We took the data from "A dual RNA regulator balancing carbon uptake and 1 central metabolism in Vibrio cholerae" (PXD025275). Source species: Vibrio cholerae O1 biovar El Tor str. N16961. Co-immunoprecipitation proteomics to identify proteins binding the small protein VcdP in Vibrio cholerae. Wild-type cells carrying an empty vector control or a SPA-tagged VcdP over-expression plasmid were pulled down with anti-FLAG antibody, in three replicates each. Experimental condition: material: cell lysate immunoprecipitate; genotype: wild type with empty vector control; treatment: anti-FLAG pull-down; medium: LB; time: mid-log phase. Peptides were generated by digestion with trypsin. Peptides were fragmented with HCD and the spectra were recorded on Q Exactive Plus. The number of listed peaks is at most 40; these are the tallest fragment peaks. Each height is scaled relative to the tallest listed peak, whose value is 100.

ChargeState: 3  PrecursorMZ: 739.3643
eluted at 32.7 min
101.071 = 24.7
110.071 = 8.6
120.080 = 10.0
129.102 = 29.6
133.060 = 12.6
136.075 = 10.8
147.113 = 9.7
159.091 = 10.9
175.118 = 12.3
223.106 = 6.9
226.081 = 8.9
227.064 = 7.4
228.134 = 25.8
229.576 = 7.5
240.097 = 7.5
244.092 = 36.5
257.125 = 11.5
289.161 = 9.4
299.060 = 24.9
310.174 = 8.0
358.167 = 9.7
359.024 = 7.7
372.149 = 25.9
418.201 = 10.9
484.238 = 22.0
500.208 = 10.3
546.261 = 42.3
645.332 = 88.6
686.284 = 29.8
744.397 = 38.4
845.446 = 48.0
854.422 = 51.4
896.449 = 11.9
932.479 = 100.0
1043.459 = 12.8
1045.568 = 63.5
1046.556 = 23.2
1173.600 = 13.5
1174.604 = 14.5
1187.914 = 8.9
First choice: DQQQWSGNVQLSTVVQENR
Probability: 0.99
Alternatives: -
PTMs: none; Elemental formula: C92H146N30O34; Precursor error: +4.2 ppm; Backbone bonds with an ion: 14 of 18; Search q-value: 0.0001; Protein: Iron-regulated outer membrane virulence protein (irgA, P0C6R0); Protein's organism: Vibrio cholerae; Measured neutral mass: 2215.071 Da
Interpreted peaks:
101.071 = 24.7 = Q immonium
110.071 = 8.6 = unknown
120.080 = 10.0 = unknown
129.102 = 29.6 = unknown
133.060 = 12.6 = unknown
136.075 = 10.8 = unknown
147.113 = 9.7 = unknown
159.091 = 10.9 = W immonium
175.118 = 12.3 = y1
223.106 = 6.9 = unknown
226.081 = 8.9 = b2-H2O
227.064 = 7.4 = b2-NH3
228.134 = 25.8 = int VQ
229.576 = 7.5 = unknown
240.097 = 7.5 = unknown
244.092 = 36.5 = b2
257.125 = 11.5 = int QQ
289.161 = 9.4 = y2
299.060 = 24.9 = unknown
310.174 = 8.0 = unknown
358.167 = 9.7 = unknown
359.024 = 7.7 = unknown
372.149 = 25.9 = b3
418.201 = 10.9 = y3
484.238 = 22.0 = unknown
500.208 = 10.3 = b4
546.261 = 42.3 = y4
645.332 = 88.6 = y5
686.284 = 29.8 = b5
744.397 = 38.4 = y6
845.446 = 48.0 = y7
854.422 = 51.4 = unknown
896.449 = 11.9 = unknown
932.479 = 100.0 = y8
1043.459 = 12.8 = b9
1045.568 = 63.5 = y9
1046.556 = 23.2 = unknown
1173.600 = 13.5 = unknown
1174.604 = 14.5 = unknown
1187.914 = 8.9 = unknown